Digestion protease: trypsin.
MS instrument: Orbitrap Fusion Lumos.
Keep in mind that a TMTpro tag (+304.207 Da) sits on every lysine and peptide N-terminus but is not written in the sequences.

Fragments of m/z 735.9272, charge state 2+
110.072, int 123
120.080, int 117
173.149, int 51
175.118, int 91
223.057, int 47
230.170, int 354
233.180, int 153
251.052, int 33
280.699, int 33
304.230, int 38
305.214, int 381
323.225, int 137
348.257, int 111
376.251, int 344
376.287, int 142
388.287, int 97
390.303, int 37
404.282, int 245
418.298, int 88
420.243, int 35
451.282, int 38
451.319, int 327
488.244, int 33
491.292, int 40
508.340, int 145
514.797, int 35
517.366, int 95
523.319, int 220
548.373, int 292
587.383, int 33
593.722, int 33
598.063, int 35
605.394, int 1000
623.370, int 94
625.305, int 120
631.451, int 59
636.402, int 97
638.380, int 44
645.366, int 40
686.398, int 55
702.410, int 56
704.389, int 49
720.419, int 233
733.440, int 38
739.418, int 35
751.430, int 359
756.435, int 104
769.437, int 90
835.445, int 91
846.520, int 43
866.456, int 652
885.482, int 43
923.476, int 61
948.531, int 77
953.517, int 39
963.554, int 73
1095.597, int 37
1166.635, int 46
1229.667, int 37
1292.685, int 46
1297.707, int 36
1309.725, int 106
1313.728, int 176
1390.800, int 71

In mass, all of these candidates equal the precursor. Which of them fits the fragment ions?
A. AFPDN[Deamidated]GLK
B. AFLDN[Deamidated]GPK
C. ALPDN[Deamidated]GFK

AFLDN[Deamidated]GPK, candidate B. Matched b and y ions per candidate: 5 for A, 13 for B and 3 for C.

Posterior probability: 99%
Interpreted peaks:
- y1, 451.319
- y2, 548.373
- y3, 605.394
- y4, 720.419
- y5, 835.445
- y6, 948.531
- y7, 1095.597
- b1, 376.251
- b2, 523.319
- b3, 636.402
- b4, 751.430
- b5, 866.456
- b6, 923.476
- y3-H2O, 587.383
- y4-H2O, 702.410
- a1, 348.257
- imm F, 120.080
- tag ion, 305.214